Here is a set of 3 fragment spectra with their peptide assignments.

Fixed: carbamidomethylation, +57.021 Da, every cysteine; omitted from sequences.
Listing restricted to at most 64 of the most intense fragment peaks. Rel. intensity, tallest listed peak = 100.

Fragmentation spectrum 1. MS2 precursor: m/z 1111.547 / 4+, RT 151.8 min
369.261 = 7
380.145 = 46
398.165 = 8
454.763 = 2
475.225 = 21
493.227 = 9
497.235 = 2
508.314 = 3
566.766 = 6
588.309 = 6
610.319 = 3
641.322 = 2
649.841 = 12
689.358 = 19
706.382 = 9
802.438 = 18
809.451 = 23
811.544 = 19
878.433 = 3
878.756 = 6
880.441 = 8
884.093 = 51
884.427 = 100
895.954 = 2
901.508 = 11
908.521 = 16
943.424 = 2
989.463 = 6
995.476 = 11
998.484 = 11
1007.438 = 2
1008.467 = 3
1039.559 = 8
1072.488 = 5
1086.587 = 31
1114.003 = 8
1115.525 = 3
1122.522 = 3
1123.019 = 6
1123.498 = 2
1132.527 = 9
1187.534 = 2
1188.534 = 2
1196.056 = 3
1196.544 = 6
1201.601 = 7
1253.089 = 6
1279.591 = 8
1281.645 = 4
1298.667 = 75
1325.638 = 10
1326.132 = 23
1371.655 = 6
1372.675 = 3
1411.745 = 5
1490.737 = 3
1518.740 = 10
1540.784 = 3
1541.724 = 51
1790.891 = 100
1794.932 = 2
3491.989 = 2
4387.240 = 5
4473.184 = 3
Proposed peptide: [Acetyl]-LCYVALDFEQEMVRAAASSSPERSYELPDGQVITIGNER, very likely, 90%
Bonds covered: 11 of 38
Assignments: 1790.891 -> y16 | 1298.667 -> y12 | 380.145 -> internal-SYE | 1086.587 -> y10 | 475.225 -> y4 | 689.358 -> y6 | 802.438 -> y7 | 649.841 -> y12 2+ | 901.508 -> y8 | 706.382 -> y13 2+ | 493.227 -> internal-SYEL | 398.165 -> internal-PDGQ | 1201.601 -> y11 | 588.309 -> y5 | 1411.745 -> y13 | 1281.645 -> y12-NH3 | 610.319 -> internal-PDGQVI | 1540.784 -> y14 | 895.954 -> y16 2+ | 641.322 -> y12-NH3 2+ | 497.235 -> internal-PDGQV

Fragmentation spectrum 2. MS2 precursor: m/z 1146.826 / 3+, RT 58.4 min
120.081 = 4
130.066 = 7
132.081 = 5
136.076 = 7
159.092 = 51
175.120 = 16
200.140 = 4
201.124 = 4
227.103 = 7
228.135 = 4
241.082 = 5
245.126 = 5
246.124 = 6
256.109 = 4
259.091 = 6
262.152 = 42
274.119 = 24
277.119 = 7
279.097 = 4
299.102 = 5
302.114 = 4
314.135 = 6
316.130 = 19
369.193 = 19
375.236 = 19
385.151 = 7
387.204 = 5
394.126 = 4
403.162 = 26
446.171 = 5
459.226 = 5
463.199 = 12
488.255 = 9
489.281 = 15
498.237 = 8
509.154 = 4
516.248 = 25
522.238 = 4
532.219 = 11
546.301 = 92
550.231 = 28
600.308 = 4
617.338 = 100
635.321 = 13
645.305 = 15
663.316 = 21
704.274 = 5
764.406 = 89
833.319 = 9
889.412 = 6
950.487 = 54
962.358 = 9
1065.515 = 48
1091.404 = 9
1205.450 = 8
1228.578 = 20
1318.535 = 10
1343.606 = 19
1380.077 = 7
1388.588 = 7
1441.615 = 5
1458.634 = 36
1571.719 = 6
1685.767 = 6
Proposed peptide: ISWEFPESSSSEEEENLDDYDWFAGNISR, near certain, 99%
Bonds covered: 19 of 28
Assignments: 617.338 -> y6 | 546.301 -> y5 | 764.406 -> y7 | 950.487 -> y8 | 159.092 -> immonium W | 1065.515 -> y9 | 262.152 -> y2 | 1458.634 -> y12 | 550.231 -> internal-SWEF | 403.162 -> internal-SWE | 516.248 -> b4 | 274.119 -> internal-SW | 663.316 -> b5 | 1228.578 -> y10 | 375.236 -> y3 | 369.193 -> b3-H2O | 1343.606 -> y11 | 316.130 -> internal-WE | 175.120 -> y1 | 645.305 -> b5-H2O | 489.281 -> y4 | 635.321 -> a5 | 463.199 -> internal-WEF | 488.255 -> a4 | 498.237 -> b4-H2O | 136.076 -> immonium Y | 277.119 -> internal-EF | 385.151 -> internal-SWE-H2O | 227.103 -> internal-PE | 1380.077 -> y24-NH3 2+ | 1388.588 -> y24 2+ | 1685.767 -> y14 | 259.091 -> internal-EE | 314.135 -> internal-PES | 246.124 -> internal-SW-CO | 889.412 -> b7 | 1571.719 -> y13 | 241.082 -> internal-EE-H2O | 387.204 -> b3 | 1441.615 -> y12-NH3 | 245.126 -> y2-NH3 | 228.135 -> internal-NL | 600.308 -> y6-NH3 | 200.140 -> internal-NL-CO | 120.081 -> immonium F | 302.114 -> internal-DW | 509.154 -> internal-DDYD | 394.126 -> internal-DDY | 256.109 -> internal-SW-H2O | 279.097 -> internal-DY | 201.124 -> b2

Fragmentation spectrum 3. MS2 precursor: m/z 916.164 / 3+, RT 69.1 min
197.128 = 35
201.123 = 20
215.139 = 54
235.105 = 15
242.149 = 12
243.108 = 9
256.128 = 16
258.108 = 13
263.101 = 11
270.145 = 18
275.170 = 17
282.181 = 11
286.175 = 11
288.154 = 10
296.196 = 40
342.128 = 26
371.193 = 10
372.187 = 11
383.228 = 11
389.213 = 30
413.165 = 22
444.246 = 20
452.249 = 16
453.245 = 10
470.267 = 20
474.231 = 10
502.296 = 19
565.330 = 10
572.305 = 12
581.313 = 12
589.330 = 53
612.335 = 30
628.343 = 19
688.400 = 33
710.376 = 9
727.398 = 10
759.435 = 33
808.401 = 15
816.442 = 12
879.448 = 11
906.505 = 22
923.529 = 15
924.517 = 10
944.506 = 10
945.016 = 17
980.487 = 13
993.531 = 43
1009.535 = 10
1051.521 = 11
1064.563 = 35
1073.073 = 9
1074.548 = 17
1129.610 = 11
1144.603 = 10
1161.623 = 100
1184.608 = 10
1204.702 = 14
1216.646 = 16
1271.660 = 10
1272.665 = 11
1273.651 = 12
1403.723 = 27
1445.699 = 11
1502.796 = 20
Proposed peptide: LTVSSLQESGLKVNQPASFAVSLNGAK picked at isotope +1, very likely, 90%
Bonds covered: 17 of 26
Assignments: 1161.623 -> y12 | 215.139 -> b2 | 589.330 -> y6 | 993.531 -> y10 | 296.196 -> b3-H2O | 197.128 -> b2-H2O | 1064.563 -> y11 | 759.435 -> y8 | 688.400 -> y7 | 389.213 -> y4 | 1403.723 -> y14 | 906.505 -> y9 | 470.267 -> b5-H2O | 201.123 -> y2-NH3 | 1502.796 -> y15 | 502.296 -> y5 | 270.145 -> internal-TVS-H2O | 275.170 -> y3 | 945.016 -> y19 2+ isotope | 256.128 -> internal-PAS | 1216.646 -> y24 2+ | 235.105 -> internal-SF | 258.108 -> internal-QE | 581.313 -> y12 2+ | 242.149 -> internal-LQ | 572.305 -> y6-NH3 | 383.228 -> b4-H2O | 1129.610 -> y22 2+ | 1272.665 -> y13-NH3 | 372.187 -> y4-NH3 | 944.506 -> y19 2+ | 474.231 -> internal-PASFA | 1271.660 -> y13-H2O | 1144.603 -> y12-NH3 | 371.193 -> internal-LQE | 288.154 -> internal-TVS | 243.108 -> internal-NQ | 1073.073 -> y21 2+

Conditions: The sample was taken from Homo sapiens. Digest: trypsin. For these spectra the fragmentation method was HCD.